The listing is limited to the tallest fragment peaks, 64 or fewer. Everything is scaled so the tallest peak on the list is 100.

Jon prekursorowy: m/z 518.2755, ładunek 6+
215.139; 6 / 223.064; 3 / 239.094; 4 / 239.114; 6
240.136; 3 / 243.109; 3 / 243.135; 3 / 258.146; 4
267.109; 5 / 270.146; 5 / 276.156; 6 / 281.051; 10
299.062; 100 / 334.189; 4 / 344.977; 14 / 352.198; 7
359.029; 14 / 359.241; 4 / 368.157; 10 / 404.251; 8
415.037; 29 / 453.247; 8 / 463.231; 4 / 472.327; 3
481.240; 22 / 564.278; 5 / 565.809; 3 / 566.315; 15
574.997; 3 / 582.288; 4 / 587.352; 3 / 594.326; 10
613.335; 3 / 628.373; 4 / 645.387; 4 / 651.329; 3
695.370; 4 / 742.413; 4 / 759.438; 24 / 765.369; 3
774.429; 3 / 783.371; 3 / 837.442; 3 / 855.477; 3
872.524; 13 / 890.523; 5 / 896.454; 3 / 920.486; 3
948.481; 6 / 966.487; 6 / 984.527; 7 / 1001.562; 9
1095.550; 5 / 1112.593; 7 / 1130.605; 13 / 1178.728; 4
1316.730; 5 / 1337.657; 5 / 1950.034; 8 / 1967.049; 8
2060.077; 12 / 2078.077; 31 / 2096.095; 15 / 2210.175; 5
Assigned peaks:
215.139	b2+
239.114	internal TH
243.109	internal NQ
243.135	internal EI
258.146	y2-H2O+
267.109	internal HE
276.156	y2+
334.189	b3-H2O+
352.198	b3+
368.157	internal THE
404.251	y3+
453.247	a4+
463.231	b4-H2O+
481.240	b4+
565.809	y9++
574.997	y14+++
594.326	b5+
613.335	y15+++
628.373	y5-NH3+
645.387	y5+
695.370	b6+
742.413	y6-NH3+
759.438	y6+
872.524	y7+
896.454	b8+
984.527	y8-NH3+
1001.562	y8+
1112.593	y9-H2O+
1130.605	y9+
1950.034	y16-NH3+
1967.049	y16+
2078.077	y17-H2O+
2096.095	y17+
Suggested sequence: LTHEITSNIEEDHTKLIEEINQIKEK - 0.99
Mods: none
Molecular formula: C134H222N36O48
Calculated mass: 3103.6037 Da
Matched intensity: 48%
Backbone bonds with an ion: 17 of 25
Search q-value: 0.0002
From protein: Mitochondrial 37S ribosomal protein MRPS17 (CAALFM_C400660WA, Q59SJ6)
Protein positions: 130-155
Protein's organism: Candida albicans
Observed mass: 3103.609 Da
Residues the ladder does not order: L1-T2, S7-N8, H13-I17, Q22-I23, E25-K26

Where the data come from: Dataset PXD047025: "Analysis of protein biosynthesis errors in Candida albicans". Sampled organism(s): Candida albicans. Proteolytic enzyme: trypsin. Instrument | Q Exactive.